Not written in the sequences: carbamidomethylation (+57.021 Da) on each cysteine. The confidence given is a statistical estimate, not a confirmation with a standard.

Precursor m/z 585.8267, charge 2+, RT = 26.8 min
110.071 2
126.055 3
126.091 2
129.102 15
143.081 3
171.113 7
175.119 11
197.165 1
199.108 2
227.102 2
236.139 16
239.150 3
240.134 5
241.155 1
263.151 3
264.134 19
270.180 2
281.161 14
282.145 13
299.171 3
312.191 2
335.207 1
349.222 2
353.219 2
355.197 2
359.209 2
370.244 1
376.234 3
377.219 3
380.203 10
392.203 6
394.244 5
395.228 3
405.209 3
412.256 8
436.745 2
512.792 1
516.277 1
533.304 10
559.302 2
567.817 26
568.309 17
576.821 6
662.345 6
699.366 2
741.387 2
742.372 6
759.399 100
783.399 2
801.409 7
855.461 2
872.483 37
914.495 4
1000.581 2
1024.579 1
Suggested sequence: (+42.01)-QKLPEKTER - 99%
Theoretical neutral mass: 1169.6404 Da; Precursor mass error: -1.4 ppm; Matched intensity: 61%; Bonds covered: 7 of 8; Organism: Homo sapiens; Measured neutral mass: 1169.639 Da; Residues whose order the peaks leave open: T7-E8
Peak identities:
- a1, 143.081
- y1, 175.119
- int(PE-CO), 199.108
- int(PE), 227.102
- b2-H2O, 281.161
- b2-NH3, 282.145
- b2, 299.171
- int(PEK), 355.197
- y6++, 380.203
- b3-H2O, 394.244
- b3-NH3, 395.228
- y3, 405.209
- b3, 412.256
- y7++, 436.745
- y4-NH3, 516.277
- y4, 533.304
- prec-H2O++, 576.821
- y5, 662.345
- y6-H2O, 741.387
- y6-NH3, 742.372
- y6, 759.399
- y7-NH3, 855.461
- y7, 872.483
- y8, 1000.581

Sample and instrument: The sample under study is from Homo sapiens. Protease: trypsin. The experiment used HCD for fragmentation.